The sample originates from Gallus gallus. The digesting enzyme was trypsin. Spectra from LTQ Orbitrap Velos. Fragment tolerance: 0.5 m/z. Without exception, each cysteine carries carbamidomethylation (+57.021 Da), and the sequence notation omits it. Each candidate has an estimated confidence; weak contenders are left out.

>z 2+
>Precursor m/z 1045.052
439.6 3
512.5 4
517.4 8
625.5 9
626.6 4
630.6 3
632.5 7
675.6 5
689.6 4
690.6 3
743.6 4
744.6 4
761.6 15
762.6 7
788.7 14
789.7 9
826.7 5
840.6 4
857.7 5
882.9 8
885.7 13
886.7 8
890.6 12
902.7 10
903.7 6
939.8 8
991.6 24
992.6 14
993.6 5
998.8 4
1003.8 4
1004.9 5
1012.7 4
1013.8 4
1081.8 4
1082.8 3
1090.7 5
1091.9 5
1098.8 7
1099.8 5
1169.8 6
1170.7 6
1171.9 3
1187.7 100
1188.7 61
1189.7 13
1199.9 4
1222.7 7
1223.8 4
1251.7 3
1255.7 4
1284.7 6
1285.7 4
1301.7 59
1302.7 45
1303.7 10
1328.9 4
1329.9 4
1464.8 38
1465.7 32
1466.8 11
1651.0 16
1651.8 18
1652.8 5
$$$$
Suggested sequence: LVLLWYNPVTEEDTQLR
Estimated confidence: near certain
Not ruled out: -
Intensity explained: 79%; Backbone bonds with an ion: 10 of 16; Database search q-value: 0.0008; Observed mass: 2088.089 Da; Order taken from the database: L1-L4, T14-R17
Ions assigned:
m/z 517.4: y4
m/z 632.5: y5
m/z 761.6: y6
m/z 890.6: y7
m/z 991.6: y8
m/z 1090.7: y9
m/z 1187.7: y10
m/z 1301.7: y11
m/z 1464.8: y12
m/z 1651.0: y13
m/z 439.6: b4
m/z 625.5: b5
m/z 788.7: b6
m/z 902.7: b7
m/z 1098.8: b9
m/z 1199.9: b10
m/z 1328.9: b11
m/z 1169.8: y10-H2O
m/z 1170.7: y10-NH3
m/z 1284.7: y11-NH3
m/z 885.7: b7-NH3
m/z 1081.8: b9-NH3
m/z 626.6: b5 13C
m/z 762.6: y6 13C
m/z 886.7: b7-NH3 13C
m/z 903.7: b7 13C
m/z 992.6: y8 13C
m/z 1082.8: b9-NH3 13C
m/z 1091.9: y9 13C
m/z 1099.8: b9 13C
m/z 1188.7: y10 13C
m/z 1285.7: y11-NH3 13C
m/z 1302.7: y11 13C
m/z 1329.9: b11 13C
m/z 1465.7: y12 13C
m/z 1651.8: y13 13C